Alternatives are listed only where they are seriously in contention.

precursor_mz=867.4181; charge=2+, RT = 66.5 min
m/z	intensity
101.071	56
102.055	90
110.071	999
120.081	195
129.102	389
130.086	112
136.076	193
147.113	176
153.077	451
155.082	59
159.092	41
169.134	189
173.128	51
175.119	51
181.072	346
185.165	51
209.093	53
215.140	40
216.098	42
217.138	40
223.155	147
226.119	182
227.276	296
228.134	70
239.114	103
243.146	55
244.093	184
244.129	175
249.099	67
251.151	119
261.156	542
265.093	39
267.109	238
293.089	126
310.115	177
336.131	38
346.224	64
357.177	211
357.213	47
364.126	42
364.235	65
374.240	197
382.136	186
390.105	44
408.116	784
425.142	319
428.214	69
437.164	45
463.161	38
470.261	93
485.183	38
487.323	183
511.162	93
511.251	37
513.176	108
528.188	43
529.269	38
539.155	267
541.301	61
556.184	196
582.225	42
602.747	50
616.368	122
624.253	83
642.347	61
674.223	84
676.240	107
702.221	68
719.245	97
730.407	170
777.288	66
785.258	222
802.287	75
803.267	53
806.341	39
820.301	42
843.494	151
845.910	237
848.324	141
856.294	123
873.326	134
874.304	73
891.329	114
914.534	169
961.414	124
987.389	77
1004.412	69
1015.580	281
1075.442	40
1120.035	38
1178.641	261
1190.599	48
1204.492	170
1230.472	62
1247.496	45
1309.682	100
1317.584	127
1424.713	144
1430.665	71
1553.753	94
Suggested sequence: (+43.01)-HEDMYTAINELINK
Assignment confidence: 0.80
Other candidates: -
Ion assignments:
147.113 → y1
261.156 → y2
374.240 → y3
487.323 → y4
616.368 → y5
730.407 → y6
843.494 → y7
914.534 → y8
1015.580 → y9
1178.641 → y10
1309.682 → y11
1424.713 → y12
1553.753 → y13
181.072 → b1
310.115 → b2
425.142 → b3
556.184 → b4
719.245 → b5
820.301 → b6
891.329 → b7
1004.412 → b8
1247.496 → b10
624.253 → b10++
129.102 → y1-H2O
130.086 → y1-NH3
243.146 → y2-H2O
244.129 → y2-NH3
357.213 → y3-NH3
802.287 → b6-H2O
873.326 → b7-H2O
437.164 → b7-H2O++
1230.472 → b10-NH3
153.077 → a1
528.188 → a4
216.098 → NE-CO internal
228.134 → IN internal
244.093 → NE internal
357.177 → INE internal
428.214 → AINE internal
470.261 → INEL internal
102.055 → imm(E)
110.071 → imm(H)
136.076 → imm(Y)

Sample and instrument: The digestion used trypsin. Tandem mass spectra were obtained by HCD.